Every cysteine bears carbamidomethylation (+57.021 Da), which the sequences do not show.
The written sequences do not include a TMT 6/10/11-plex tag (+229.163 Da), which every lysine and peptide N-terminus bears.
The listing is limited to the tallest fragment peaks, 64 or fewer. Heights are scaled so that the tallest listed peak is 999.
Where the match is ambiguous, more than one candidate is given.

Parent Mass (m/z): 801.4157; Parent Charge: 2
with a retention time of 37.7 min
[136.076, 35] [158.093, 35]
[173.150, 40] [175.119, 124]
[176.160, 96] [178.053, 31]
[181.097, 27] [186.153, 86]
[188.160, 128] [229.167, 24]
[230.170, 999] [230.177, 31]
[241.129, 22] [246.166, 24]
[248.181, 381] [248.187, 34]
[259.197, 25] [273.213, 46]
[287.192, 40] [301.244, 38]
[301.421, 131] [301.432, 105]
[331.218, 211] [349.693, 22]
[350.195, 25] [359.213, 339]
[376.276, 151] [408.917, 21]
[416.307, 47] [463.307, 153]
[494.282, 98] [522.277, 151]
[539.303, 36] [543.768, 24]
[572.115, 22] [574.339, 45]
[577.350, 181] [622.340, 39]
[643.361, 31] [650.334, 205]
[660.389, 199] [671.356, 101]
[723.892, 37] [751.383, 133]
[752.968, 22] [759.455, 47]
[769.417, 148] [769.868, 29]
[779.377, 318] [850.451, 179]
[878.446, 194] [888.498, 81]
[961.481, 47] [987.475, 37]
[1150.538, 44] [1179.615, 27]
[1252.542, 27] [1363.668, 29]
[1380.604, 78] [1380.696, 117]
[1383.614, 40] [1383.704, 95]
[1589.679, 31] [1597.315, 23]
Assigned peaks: 136.076 = immonium Y, 230.170 = cleaved tag, 331.218 = a1, 359.213 = b1, 376.276 = y1, 463.307 = y2, 494.282 = a2, 522.277 = b2, 577.350 = y3, 622.340 = a3, 650.334 = b3, 660.389 = y4-64, 751.383 = a4, 759.455 = y5-64, 769.417 = parent-64^2, 779.377 = b4, 850.451 = a5, 878.446 = b5, 888.498 = y6-64, 961.481 = b6-64, 1179.615 = y8-64
Peptide: EYQEVM(ox)NSK - 0.99
Modifications: oxidation on M6
Elemental formula: C63[13C]8H114N14[15N]2O23S
Calculated monoisotopic mass: 1600.8173 Da
Precursor error: -0.3 ppm
Share of listed intensity explained: 62%
Bonds covered: 8 of 8
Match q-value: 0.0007
Observed mass: 1600.817 Da

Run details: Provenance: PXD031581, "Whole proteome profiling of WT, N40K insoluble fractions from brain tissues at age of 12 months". Species: Mus musculus. The proteins had been digested by trypsin. Run on Q Exactive HF, fragmented with HCD.